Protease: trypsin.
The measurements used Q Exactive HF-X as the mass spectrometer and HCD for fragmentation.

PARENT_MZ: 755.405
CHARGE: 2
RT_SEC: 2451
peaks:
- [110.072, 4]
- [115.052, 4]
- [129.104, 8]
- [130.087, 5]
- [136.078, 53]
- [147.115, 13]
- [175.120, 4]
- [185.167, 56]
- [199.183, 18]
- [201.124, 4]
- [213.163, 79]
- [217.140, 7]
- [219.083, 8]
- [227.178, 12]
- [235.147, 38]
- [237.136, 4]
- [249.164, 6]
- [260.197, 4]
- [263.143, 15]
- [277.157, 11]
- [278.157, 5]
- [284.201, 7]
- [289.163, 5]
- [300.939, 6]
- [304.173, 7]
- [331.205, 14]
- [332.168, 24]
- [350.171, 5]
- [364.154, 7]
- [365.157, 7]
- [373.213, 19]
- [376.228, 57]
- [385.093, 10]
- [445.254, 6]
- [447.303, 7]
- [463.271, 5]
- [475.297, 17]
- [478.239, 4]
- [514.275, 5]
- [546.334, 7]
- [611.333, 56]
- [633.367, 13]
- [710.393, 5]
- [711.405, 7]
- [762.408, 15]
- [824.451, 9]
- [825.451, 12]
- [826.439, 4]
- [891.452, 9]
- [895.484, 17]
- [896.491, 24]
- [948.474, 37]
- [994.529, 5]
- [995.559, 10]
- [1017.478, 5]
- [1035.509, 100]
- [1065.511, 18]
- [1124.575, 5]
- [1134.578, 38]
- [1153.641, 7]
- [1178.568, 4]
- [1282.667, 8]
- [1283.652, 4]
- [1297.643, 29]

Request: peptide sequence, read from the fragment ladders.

At charge 2+, a precursor m/z of 755.405 gives a neutral mass of 1508.795 Da.

y ions, from the C-terminus, starting at water plus a proton (19.018):
y1 147.115: +128.097 = K
y2 260.197: +113.082 = L/I
y? 546.334: +286.137 = an unresolved gap
y? 633.367: +87.033 = S
y? 762.408: +129.041 = E
y? 891.452: +129.044 = E
y? 948.474: +57.022 = G
y? 1134.578: +186.104 = a gap, perhaps S + V
y? 1297.643: +163.065 = Y
How far from the last y ion to MH+? 212.16 = a gap, perhaps L/I + V

Starting from a proton (1.007), the b series reads from the N-terminus:
b2 213.163: +212.156 = a gap, perhaps L/I + V
b3 376.228: +163.065 = Y
b4 475.297: +99.069 = V
b? 1035.509: +560.212 = an unresolved gap

Given the precursor mass, the b ion at 475.297 and the y ion at 948.474 break bonds that are 87.04 apart: S
Given the precursor mass, the b ion at 1035.509 and the y ion at 546.334 break bonds that are 71.03 apart: A
Given the precursor mass, the b ion at 1035.509 and the y ion at 260.197 break bonds that are 215.10 apart: a gap, perhaps N + T, or Q + S

Result: <212.156>YVSGEESA<215.10>LK, incomplete where a mass is shown. Mass does not tell L from I, so L stands for either.

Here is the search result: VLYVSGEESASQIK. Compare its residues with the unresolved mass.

212.156 = VL (calculated 212.152)
215.10 = SQ (calculated 215.091)
The peptide's calculated mass is 1508.772 Da.

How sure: 99%
Explained peaks: 129.104 (y1-H2O), 130.087 (y1-NH3), 136.078 (imm. Y), 147.115 (y1), 185.167 (a2), 213.163 (b2), 235.147 (int YV-CO), 249.164 (int LY-CO), 260.197 (y2), 263.143 (int YV), 277.157 (int LY), 376.228 (b3), 447.303 (a4), 475.297 (b4), 546.334 (y5), 633.367 (y6), 762.408 (y7), 891.452 (y8), 948.474 (y9), 1035.509 (b10), 1134.578 (y11), 1297.643 (y12)
Probably mixed in: ILEGTVANVPPQGGR (2+, m/z 754.43): 175.120 (y1), 227.178 (b2), 289.163 (y3), 611.333 (y6), 824.451 (y8), 895.484 (y9)